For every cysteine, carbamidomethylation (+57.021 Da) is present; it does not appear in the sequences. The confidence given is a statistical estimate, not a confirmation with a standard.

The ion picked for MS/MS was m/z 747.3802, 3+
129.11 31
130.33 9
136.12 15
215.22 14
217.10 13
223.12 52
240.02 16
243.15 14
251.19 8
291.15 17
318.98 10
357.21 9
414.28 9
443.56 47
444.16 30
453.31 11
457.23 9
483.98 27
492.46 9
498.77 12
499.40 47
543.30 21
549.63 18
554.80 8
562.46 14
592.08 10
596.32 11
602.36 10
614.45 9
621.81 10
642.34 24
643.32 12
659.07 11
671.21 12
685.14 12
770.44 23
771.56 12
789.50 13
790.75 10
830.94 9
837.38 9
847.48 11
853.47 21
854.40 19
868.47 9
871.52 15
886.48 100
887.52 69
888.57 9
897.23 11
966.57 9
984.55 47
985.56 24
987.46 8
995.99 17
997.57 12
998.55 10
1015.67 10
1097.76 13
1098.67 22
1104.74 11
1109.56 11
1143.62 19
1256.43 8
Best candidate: SYYKEVTLLEQPFVHDGSK - firm
Calculated monoisotopic mass: 2239.1161 Da
Cleavages seen: 12 of 18
Source protein: Elongation factor Ts (tsf, A9W4G4)
Location: 240-258
Organism: Methylorubrum extorquens
Neutral mass: 2239.119 Da
Order not fixed by the main ion series: S1-Y2, K4-E5, E10-Q11, H15-D16, G17-K19
Peaks accounted for: y8 at 886.48; y8 iso1 at 887.52; a2 at 223.12; b8 at 984.55; y1-H2O at 129.11; b8 iso1 at 985.56; y6 at 642.34; b6 at 770.44; b7-H2O at 853.47; y5 at 543.30; y10 at 1143.62; b9++ at 549.63; y3 at 291.15; imm(Y) at 136.12; b7 at 871.52; y7 at 789.50; b9 at 1097.76; b6 iso1 at 771.56; y6 iso1 at 643.32; b5 at 671.21; b3 at 414.28; y8-H2O at 868.47; b8-H2O or b16-H2O++ at 966.57; b2 at 251.19

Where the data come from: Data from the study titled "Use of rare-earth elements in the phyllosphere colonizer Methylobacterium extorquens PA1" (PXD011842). Material from Methylorubrum extorquens PA1 was analysed. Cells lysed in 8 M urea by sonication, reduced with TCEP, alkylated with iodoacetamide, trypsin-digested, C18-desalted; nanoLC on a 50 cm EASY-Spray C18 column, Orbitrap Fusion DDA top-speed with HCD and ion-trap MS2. Conditions of this sample: strain: PA1; material: bacterial cells. The proteins underwent trypsin digestion. Recorded with HCD fragmentation (instrument: Orbitrap Fusion). Fragment m/z values are accurate only to about 0.5.